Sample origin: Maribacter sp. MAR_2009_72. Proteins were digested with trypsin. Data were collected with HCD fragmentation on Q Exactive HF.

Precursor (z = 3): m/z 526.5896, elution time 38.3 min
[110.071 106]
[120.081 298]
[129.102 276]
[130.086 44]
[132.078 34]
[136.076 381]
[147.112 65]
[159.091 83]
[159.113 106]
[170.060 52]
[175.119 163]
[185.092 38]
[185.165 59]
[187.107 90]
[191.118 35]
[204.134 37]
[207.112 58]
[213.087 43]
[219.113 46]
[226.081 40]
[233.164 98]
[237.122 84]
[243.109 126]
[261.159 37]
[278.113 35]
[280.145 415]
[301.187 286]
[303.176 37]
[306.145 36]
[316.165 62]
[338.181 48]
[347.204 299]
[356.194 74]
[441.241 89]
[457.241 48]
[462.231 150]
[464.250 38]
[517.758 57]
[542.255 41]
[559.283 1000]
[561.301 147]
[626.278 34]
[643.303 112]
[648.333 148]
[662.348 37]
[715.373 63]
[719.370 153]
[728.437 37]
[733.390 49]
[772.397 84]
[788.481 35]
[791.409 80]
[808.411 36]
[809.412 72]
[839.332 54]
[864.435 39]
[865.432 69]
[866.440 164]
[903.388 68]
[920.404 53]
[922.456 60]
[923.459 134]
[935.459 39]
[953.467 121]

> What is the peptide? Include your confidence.
NQLTGEYGGVPDTAR, probability 0.99

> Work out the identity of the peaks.
559.28 (y5), 280.15 (y5++), 136.08 (Y immonium), 347.20 (y3), 175.12 (y1), 462.23 (y4), 243.11 (b2), 643.30 (b6), 772.40 (y8), 356.19 (b3), 903.39 (b9-NH3), 715.37 (y7), 920.40 (b9), 457.24 (b4), 338.18 (b3-H2O), 213.09 (internal PD), 542.26 (y5-NH3), 226.08 (b2-NH3), 935.46 (y9), 185.09 (internal PD-CO), 278.11 (internal YGG), 626.28 (b6-NH3)
Apparently also in the isolation window: VSFASPYPGK (2+), giving 147.11 (y1), 187.11 (b2), 204.13 (y2), 301.19 (y3), 464.25 (y4), 561.30 (y5), 648.33 (y6), 719.37 (y7), 866.44 (y8), 953.47 (y9)